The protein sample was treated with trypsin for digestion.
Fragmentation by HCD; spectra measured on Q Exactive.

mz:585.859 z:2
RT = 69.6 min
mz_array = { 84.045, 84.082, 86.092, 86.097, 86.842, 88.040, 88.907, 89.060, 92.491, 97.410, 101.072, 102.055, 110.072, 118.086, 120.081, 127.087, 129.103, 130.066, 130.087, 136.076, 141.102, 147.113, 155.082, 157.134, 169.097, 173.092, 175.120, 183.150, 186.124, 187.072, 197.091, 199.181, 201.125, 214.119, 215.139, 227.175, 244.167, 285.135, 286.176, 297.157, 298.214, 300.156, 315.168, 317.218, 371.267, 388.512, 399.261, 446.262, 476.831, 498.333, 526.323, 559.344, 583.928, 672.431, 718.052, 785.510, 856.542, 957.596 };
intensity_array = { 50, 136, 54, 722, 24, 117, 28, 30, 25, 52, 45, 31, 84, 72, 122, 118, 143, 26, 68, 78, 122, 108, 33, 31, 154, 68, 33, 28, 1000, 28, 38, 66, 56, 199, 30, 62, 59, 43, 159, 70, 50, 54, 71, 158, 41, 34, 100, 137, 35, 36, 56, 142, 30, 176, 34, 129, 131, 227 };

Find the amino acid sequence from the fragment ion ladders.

Given a precursor m/z of 585.859 and a charge of 2+, the neutral mass equals 1169.703 Da.

From a start of water plus a proton (19.018), the y ions read from the C-terminal end:
y1 147.113: +128.095 = K
y3 317.218: +170.105 = a gap that could be A + V, or G + L/I
y4 446.262: +129.044 = E
y5 559.344: +113.082 = L/I
y6 672.431: +113.087 = L/I
y7 785.510: +113.079 = L/I
y8 856.542: +71.032 = A
y9 957.596: +101.054 = T
From: last y ion; to: whole peptide (MH+); difference: 213.11 = a gap that could be G + R, or N + V

Start at 1.007 (a proton) and follow the b series from the N-terminus:
b2 214.119: +213.112 = a gap that could be G + R, or N + V
b3 315.168: +101.049 = T

Result: (213.112 Da)TALLLE(170.105 Da)K, incomplete where a mass is shown. L is written for L/I.

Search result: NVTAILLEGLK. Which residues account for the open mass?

The gap of 213.112 is NV, calculated 213.111.
The gap of 170.105 is GL, calculated 170.106.
The whole peptide comes to 1169.702 Da, against 1169.703 measured.

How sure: near certain, 99%
Peak assignments:
E-H2O immonium	84.045
K-NH3 immonium	84.082
L/I immonium	86.097
E immonium	102.055
y1-H2O+	129.103
y1-NH3+	130.087
y1+	147.113
internal-TA-H2O	155.082
internal-TA	173.092
a2+	186.124
internal-EG	187.072
b2-NH3+	197.091
internal-IL-CO	199.181
internal-VT	201.125
b2+	214.119
internal-IL	227.175
internal-TAI	286.176
b3-H2O+	297.157
internal-AIL	298.214
internal-LEG	300.156
b3+	315.168
y3+	317.218
internal-TAIL	399.261
y4+	446.262
y5+	559.344
y6+	672.431
y7+	785.510
y8+	856.542
y9+	957.596